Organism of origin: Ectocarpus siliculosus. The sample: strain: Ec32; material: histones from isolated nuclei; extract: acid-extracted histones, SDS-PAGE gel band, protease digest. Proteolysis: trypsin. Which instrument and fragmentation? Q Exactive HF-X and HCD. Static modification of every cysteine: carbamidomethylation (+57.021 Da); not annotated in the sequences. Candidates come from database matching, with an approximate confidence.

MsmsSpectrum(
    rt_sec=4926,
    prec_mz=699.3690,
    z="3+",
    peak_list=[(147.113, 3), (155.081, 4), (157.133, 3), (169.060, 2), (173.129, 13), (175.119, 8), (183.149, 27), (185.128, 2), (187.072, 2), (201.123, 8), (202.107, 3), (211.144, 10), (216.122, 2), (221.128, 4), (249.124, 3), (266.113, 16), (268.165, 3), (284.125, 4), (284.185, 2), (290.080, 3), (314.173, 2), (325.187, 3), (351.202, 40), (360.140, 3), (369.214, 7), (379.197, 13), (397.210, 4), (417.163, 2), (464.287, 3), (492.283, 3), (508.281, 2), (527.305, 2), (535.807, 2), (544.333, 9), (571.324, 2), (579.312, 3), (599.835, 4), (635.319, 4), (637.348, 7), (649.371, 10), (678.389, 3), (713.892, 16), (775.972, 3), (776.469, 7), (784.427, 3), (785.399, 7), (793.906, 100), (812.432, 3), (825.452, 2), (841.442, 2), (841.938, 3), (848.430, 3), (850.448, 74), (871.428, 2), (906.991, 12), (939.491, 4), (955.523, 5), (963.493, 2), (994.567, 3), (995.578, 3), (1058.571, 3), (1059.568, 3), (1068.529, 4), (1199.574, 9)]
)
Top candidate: EGPIICEVQQLLGDNRVR
Conf.: very strong
Other candidates: none
Mods: only the fixed ones | Formula: C88H150N28O29S | Calculated monoisotopic mass: 2095.0844 Da | Explained intensity: 69% | Cleavages seen: 10 of 17 | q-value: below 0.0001 | Organism: Ectocarpus siliculosus | Measured neutral mass: 2095.085 Da | Stretches of unproven order: E1-G2, Q10-D14, N15-V17
Peak labels:
ion	m/z
y13²⁺	793.906
y14²⁺	850.448
internal PI-CO	183.149
b3-H2O	266.113
y12²⁺	713.892
b4-H2O	379.197
y15²⁺	906.991
y11²⁺	649.371
internal PI	211.144
y4	544.333
y1	175.119
y13-NH3²⁺	785.399
y16³⁺	637.348
a4	369.214
y16²⁺	955.523
b3	284.125
internal GP	155.081
b4	397.210
y10²⁺	599.835
internal GPI	268.165
y7-NH3	812.432
internal CE	290.080
b5-H2O	492.283
y14-NH3²⁺	841.938
b2	187.072
y4-NH3	527.305
y14-H2O²⁺	841.442
y9²⁺	535.807
b2-H2O	169.060
Probably co-isolated: TVMENFVAFVDK/2 at m/z 700.35, with y1 147.113, b2 201.123, y4 508.281, y5 579.312, y7 825.452, y8 939.491, y10 1199.574